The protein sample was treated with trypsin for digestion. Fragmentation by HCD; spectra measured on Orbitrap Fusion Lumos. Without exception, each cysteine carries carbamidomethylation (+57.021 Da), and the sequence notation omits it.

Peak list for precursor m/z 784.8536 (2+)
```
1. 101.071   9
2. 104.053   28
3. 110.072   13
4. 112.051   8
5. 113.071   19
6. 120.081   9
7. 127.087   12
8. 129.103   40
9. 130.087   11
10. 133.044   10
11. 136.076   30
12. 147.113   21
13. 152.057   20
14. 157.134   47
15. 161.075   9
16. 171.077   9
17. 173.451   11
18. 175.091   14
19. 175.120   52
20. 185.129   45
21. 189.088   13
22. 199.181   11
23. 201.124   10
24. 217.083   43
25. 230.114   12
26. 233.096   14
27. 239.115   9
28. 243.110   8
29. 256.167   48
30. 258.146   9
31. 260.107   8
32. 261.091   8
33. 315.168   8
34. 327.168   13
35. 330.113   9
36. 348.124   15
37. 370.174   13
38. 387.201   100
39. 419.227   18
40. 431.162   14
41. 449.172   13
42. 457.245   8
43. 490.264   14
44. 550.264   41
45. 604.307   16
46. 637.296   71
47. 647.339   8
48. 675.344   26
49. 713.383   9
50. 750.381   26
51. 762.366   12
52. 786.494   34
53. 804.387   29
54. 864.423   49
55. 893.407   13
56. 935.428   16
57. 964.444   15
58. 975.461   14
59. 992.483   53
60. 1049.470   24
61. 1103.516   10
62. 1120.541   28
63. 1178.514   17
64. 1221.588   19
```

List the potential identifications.
TDMTQQNLSYPDR
Assignment confidence: confident, 99%
Could also be: none

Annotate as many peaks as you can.
y1 175.120, y3 387.201, y4 550.264, y5 637.296, y6 750.381, y7 864.423, y8 992.483, y9 1120.541, y10 1221.588, b2 217.083, b3 348.124, b4 449.172, y3-NH3 370.174, y8-NH3 975.461, y9-NH3 1103.516, b3-H2O 330.113, b4-H2O 431.162, a2 189.088, int LS 201.124, int TQ 230.114, int MT 233.096, int QN 243.110, int NLS 315.168, Q immonium 101.071, M immonium 104.053, Y immonium 136.076

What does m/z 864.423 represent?
What appears at m/z 864.423 is y7, namely the last 7 residues (NLSYPDR), charge 1+.

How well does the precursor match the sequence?
Against the calculated m/z of 784.8541, the error is -0.7 ppm.